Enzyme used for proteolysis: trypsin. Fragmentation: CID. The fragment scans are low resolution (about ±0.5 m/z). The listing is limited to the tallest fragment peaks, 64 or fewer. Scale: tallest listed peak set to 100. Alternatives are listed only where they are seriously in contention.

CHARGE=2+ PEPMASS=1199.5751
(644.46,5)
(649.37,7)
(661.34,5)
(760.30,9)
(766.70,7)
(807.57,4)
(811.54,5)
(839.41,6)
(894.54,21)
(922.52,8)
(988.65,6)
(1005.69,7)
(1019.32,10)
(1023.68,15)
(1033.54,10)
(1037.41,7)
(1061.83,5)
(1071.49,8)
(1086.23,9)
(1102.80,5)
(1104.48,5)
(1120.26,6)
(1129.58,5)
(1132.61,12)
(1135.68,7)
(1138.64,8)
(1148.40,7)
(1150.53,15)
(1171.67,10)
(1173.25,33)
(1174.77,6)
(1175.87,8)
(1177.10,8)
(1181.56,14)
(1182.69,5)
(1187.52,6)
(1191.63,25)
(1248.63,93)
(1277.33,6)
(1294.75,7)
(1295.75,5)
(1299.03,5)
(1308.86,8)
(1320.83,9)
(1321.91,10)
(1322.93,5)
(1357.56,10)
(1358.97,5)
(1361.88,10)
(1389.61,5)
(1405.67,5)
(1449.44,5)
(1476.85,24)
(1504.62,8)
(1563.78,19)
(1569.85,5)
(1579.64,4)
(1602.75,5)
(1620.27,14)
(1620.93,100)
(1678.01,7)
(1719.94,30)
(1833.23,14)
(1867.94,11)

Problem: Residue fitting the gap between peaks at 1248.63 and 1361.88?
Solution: The observed gap, 113.25, agrees with the residue mass of leucine or isoleucine (L/I), 113.08.

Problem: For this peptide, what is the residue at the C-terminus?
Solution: R = arginine.

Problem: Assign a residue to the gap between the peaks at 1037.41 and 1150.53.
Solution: A residue mass of 113.08, that of leucine or isoleucine (L/I), matches the observed gap of 113.12.

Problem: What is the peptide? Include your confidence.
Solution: ADESYLVGSDLGPAESYLNIER (99%)

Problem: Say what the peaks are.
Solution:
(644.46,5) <y5>
(649.37,7) <?>
(661.34,5) <b6-H2O>
(760.30,9) <b7-H2O>
(766.70,7) <?>
(807.57,4) <?>
(811.54,5) <?>
(839.41,6) <?>
(894.54,21) <y7>
(922.52,8) <b9>
(988.65,6) <?>
(1005.69,7) <y8-H2O>
(1019.32,10) <b10-H2O>
(1023.68,15) <y8>
(1033.54,10) <?>
(1037.41,7) <b10>
(1061.83,5) <?>
(1071.49,8) <?>
(1086.23,9) <?>
(1102.80,5) <?>
(1104.48,5) <?>
(1120.26,6) <?>
(1129.58,5) <?>
(1132.61,12) <b11-H2O>
(1135.68,7) <?>
(1138.64,8) <?>
(1148.40,7) <?>
(1150.53,15) <b11>
(1171.67,10) <?>
(1173.25,33) <?>
(1174.77,6) <y10-NH3>
(1175.87,8) <?>
(1177.10,8) <?>
(1181.56,14) <?>
(1182.69,5) <?>
(1187.52,6) <?>
(1191.63,25) <y10>
(1248.63,93) <y11>
(1277.33,6) <?>
(1294.75,7) <?>
(1295.75,5) <?>
(1299.03,5) <?>
(1308.86,8) <?>
(1320.83,9) <?>
(1321.91,10) <?>
(1322.93,5) <?>
(1357.56,10) <b14-H2O>
(1358.97,5) <?>
(1361.88,10) <y12>
(1389.61,5) <?>
(1405.67,5) <?>
(1449.44,5) <?>
(1476.85,24) <y13>
(1504.62,8) <b15>
(1563.78,19) <y14>
(1569.85,5) <?>
(1579.64,4) <?>
(1602.75,5) <y15-H2O>
(1620.27,14) <?>
(1620.93,100) <y15>
(1678.01,7) <?>
(1719.94,30) <y16>
(1833.23,14) <y17>
(1867.94,11) <b18>

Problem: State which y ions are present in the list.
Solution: y5, y7, y8, y10, y11, y12, y13, y14, y15, y16 and y17.